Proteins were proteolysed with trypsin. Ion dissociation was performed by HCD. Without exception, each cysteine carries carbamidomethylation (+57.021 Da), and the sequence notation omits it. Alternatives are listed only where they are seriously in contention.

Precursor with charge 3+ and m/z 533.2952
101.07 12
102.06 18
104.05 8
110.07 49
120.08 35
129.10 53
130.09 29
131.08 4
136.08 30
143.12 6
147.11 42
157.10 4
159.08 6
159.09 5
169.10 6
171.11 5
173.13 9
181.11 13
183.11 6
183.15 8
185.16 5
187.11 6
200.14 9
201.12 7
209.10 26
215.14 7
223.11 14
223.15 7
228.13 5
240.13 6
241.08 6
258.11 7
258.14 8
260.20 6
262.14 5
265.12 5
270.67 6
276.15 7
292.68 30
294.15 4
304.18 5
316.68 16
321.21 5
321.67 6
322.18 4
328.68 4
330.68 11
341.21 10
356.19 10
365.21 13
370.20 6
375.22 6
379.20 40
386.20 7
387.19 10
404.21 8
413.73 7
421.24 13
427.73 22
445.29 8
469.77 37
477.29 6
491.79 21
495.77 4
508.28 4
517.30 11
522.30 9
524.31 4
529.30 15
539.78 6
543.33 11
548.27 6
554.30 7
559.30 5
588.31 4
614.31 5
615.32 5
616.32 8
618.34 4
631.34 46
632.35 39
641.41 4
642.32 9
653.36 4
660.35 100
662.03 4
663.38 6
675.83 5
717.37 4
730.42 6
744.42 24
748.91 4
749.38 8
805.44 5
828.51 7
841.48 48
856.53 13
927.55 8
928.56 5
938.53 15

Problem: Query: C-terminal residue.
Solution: The residue is lysine (K).

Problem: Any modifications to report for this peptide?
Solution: No, none to report.

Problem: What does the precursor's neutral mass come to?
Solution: 1596.864 Da, calculated as (m/z − 1.00728) × 3.

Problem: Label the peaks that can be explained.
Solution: 147.11 (y1 +K), 276.15 (y2 +E), 404.21 (y3 +Q), 517.30 (y4 +L), 631.34 (y5 +N), 744.42 (y6 +I), 841.48 (y7 +P), 421.24 (y7^2), 938.53 (y8 +P), 469.77 (y8^2), 748.91 (y13^2), 159.08 (b2 +TG), 529.30 (b5 +LRT), 660.35 (b6 +M), 330.68 (b6^2), 379.20 (b7^2 +P), 427.73 (b8^2 +P), 129.10 (y1-H2O), 130.09 (y1-NH3), 258.14 (y2-H2O), 386.20 (y3-H2O), 387.19 (y3-NH3), 614.31 (y5-NH3), 321.67 (b6-H2O^2), 370.20 (b7-H2O^2), 131.08 (a2), 632.35 (a6), 143.12 (int(GL-CO)), 171.11 (int(GL)), 200.14 (int(IN-CO)), 228.13 (int(IN)), 258.11 (int(QE)), 356.19 (int(NLQ)), 663.38 (int(PPINLQ)), 101.07 (imm. Q), 102.06 (imm. E), 104.05 (imm. M)

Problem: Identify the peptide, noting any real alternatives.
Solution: TGLRTMPPINLQEK - very strong

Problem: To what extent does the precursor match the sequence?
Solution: Using the theoretical m/z of 533.2959, one obtains an error of -1.2 ppm.